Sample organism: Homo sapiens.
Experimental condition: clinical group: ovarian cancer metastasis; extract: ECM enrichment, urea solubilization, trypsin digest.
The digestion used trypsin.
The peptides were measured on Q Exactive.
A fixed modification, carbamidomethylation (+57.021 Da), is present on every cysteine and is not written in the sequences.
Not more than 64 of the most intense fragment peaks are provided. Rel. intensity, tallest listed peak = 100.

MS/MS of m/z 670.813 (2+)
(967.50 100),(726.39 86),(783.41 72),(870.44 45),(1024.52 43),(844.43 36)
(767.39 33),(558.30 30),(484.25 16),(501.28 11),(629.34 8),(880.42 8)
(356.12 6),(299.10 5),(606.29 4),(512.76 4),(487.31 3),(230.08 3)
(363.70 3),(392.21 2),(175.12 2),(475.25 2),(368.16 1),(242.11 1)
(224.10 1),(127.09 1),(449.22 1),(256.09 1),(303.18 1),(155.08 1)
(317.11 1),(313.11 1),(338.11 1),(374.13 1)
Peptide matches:
- [+43.0058]-GESGPSGPAGPTGAR [fairly high]
Formula: C53H85N19O22 | Monoisotopic mass: 1339.6117 Da | Backbone bonds with an ion: 11 of 14 | Observed mass: 1339.611 Da | Residues whose order the peaks leave open: G1-E2, P11-T12, G13-A14
Ions assigned: y1+ +R (175.12); y3+ +GA (303.18); y5+ +PT (501.28); y6+ +G (558.30); y7+ +A (629.34); y8+ +P (726.39); y8++ (363.70); y9+ +G (783.41); y9++ (392.21); y10+ +S (870.44); y11+ +P (967.50); y11++ (484.25); y12+ +G (1024.52); y12++ (512.76); b2+ +[+43.0058]-GE (230.08); b3+ +S (317.11); b4+ +G (374.13); y11-H2O++ (475.25); b3-H2O+ (299.10); b4-H2O+ (356.12); internal-GP-CO (127.09); internal-GP (155.08); internal-SGP-H2O (224.10); internal-SGP (242.11)